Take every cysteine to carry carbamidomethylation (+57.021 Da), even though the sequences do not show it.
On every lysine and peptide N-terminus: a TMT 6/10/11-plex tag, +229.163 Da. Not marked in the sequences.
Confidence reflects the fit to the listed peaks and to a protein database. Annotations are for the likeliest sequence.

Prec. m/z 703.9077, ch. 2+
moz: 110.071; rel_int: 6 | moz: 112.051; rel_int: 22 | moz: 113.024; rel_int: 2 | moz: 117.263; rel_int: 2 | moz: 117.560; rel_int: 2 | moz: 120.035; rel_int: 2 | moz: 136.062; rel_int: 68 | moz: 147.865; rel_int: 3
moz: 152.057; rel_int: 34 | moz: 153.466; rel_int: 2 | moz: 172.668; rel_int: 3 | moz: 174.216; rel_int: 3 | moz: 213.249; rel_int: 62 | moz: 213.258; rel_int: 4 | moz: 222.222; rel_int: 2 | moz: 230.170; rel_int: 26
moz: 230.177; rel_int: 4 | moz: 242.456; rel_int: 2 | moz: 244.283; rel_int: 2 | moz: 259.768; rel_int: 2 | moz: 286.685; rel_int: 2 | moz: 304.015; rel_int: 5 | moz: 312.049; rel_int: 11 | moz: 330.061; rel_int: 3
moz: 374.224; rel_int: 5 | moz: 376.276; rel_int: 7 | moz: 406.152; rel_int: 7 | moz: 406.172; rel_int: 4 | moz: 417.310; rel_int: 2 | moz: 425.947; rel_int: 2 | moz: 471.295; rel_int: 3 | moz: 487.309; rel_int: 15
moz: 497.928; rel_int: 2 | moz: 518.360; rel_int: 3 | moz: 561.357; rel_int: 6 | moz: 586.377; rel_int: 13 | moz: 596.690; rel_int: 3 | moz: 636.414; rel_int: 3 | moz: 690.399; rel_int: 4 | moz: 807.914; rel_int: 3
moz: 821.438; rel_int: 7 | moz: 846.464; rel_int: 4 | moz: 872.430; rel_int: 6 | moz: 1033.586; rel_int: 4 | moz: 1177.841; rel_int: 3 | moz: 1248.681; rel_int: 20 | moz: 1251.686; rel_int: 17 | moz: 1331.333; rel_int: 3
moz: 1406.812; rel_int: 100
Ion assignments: parent 1406.812, tag ion 230.170, b3 487.309, b4 586.377, y1 376.276, y5 821.438, y3 561.357, b2 374.224, y7 1033.586, b6 846.464, y4 690.399
Likeliest peptide: GSLVMEGQK
ID confidence: strong
Close rivals: none in contention
Formula: C55[13C]8H109N13[15N]2O18S; Precursor error: +0.3 ppm; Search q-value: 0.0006; From protein: Alpha-2-macroglobulin-like protein 1 (A2ML1, A8K2U0); Position in protein: 497-505; Order taken from the database: G1-S2, G7-Q8

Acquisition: Biological source: Homo sapiens. Conditions of this sample: material: esophageal biopsy; multiplexed: Barrett's esophagus, paired adjacent normal and non-Barrett's control biopsies. The proteins had been digested by trypsin. The experiment used Q Exactive HF-X as its mass spectrometer. Processing: isotope clusters collapsed and converted to charge 1; other peaks left as measured.